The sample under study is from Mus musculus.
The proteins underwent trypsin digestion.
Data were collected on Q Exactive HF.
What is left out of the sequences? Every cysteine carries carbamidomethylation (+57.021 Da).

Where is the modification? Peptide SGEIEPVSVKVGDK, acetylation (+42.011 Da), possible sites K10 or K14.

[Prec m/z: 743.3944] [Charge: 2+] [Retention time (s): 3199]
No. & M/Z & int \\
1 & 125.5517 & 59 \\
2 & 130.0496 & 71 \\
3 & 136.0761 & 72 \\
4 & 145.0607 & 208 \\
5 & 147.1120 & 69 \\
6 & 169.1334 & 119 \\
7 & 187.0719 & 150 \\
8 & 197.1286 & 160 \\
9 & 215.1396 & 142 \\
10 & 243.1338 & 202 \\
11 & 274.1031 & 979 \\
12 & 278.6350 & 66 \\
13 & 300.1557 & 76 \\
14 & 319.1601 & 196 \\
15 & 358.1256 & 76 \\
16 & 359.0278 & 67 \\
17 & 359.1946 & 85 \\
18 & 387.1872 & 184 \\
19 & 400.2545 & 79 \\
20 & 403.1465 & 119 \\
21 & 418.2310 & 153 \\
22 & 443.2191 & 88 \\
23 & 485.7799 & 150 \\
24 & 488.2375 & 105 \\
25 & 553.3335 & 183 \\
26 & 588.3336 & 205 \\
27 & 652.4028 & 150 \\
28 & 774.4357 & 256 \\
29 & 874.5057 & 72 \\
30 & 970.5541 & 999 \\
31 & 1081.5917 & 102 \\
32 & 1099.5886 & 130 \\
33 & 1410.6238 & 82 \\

The peptide is SGEIEPVSVK[Acetyl]VGDK, with the modification on K10. Agreement with y1+ at 147.1120, y3+ at 319.1601 and y4+ at 418.2310 is found for K10 but not for K14.

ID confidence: firm
Annotated peaks: 147.1120: y1+, 319.1601: y3+, 418.2310: y4+, 588.3336: y5+, 774.4357: y7+, 970.5541: y9+, 485.7799: y9++, 1099.5886: y10+, 145.0607: b2+, 274.1031: b3+, 387.1872: b4+, 1081.5917: y10-H2O+, 359.1946: a4+, 169.1334: internal PV-CO, 187.0719: internal GE, 197.1286: internal PV, 215.1396: internal EI-CO, 243.1338: internal EI, 300.1557: internal GEI, 553.3335: internal PVSVK[Acetyl], 652.4028: internal PVSVK[Acetyl]V